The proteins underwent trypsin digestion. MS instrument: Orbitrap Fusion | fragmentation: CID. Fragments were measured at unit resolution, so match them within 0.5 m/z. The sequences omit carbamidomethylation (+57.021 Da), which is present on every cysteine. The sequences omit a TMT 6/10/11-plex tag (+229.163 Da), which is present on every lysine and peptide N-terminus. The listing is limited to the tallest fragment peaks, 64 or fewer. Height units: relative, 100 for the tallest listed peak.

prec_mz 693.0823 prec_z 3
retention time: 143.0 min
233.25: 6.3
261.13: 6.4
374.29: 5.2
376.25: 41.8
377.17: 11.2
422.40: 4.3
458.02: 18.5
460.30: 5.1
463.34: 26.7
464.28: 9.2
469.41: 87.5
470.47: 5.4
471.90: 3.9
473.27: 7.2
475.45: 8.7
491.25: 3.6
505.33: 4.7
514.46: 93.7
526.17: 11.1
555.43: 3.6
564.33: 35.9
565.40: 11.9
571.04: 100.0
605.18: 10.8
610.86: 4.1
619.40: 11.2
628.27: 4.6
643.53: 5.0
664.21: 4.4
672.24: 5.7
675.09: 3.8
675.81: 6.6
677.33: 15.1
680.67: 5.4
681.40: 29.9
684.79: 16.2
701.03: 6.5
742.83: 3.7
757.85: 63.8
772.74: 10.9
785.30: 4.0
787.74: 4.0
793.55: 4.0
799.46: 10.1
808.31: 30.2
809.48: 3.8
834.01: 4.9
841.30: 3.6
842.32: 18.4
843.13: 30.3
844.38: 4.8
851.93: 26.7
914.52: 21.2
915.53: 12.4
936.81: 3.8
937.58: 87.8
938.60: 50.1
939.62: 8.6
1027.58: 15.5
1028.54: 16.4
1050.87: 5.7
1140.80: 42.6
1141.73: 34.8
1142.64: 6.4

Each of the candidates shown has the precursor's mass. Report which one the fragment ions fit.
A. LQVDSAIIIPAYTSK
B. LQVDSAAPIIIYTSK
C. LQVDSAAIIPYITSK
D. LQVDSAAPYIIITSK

C, LQVDSAAIIPYITSK. Compare the matched b and y ions: 5 for A, 6 for B, 13 for C and 7 for D.

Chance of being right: 0.99
What each peak is:
571.04 → b9++
514.46 → b8++
937.58 → y6
469.41 → y6++
757.85 → b12++
938.60 → y6 iso1
1140.80 → b9
376.25 → y1
564.33 → y3
1141.73 → b9 iso1
808.31 → b13++
851.93 → b14++
463.34 → y2
914.52 → b7
458.02 → b7++
1027.58 → b8
677.33 → y4
915.53 → b7 iso1
565.40 → y3 iso1
619.40 → b10++
377.17 → y1 iso1
526.17 → y7++
799.46 → b13-H2O++ or b13-NH3++
464.28 → y2 iso1
701.03 → b11++
505.33 → b8-H2O++